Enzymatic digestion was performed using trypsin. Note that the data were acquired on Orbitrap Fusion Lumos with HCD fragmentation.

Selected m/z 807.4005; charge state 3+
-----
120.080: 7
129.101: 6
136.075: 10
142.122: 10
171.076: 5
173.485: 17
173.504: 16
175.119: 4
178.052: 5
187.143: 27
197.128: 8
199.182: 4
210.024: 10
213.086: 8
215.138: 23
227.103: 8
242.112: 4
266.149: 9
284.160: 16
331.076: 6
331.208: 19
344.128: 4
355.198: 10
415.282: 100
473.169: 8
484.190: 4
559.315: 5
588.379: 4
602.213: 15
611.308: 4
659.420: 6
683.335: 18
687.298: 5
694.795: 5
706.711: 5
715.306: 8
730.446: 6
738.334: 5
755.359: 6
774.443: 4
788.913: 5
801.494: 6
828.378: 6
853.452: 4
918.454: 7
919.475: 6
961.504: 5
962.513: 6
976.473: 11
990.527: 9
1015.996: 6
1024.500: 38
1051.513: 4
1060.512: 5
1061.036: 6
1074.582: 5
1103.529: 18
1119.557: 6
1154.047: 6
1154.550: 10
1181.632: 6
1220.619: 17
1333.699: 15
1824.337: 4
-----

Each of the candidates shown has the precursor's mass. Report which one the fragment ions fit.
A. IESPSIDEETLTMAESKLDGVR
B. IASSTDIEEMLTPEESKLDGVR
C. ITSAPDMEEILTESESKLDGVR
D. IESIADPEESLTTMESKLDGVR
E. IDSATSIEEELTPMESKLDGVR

Answer: C
Match counts for b and y ions: 5 for A, 5 for B, 13 for C, 5 for D and 5 for E.

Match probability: 99%
Interpreted peaks: 175.12 [y1], 187.14 [a2], 197.13 [b2-H2O], 215.14 [b2], 284.16 [b3-H2O], 331.21 [y3], 344.13 [int(PDM)], 355.20 [b4-H2O], 473.17 [int(PDME)], 559.32 [y5], 602.21 [int(PDMEE)], 774.44 [y7], 918.45 [y16^2], 990.53 [y9], 1016.00 [y18-NH3^2], 1024.50 [y18^2], 1051.51 [y19-NH3^2], 1103.53 [y20^2], 1119.56 [y10], 1154.05 [y21^2], 1154.55 [y21^2 isotope], 1220.62 [y11], 1333.70 [y12]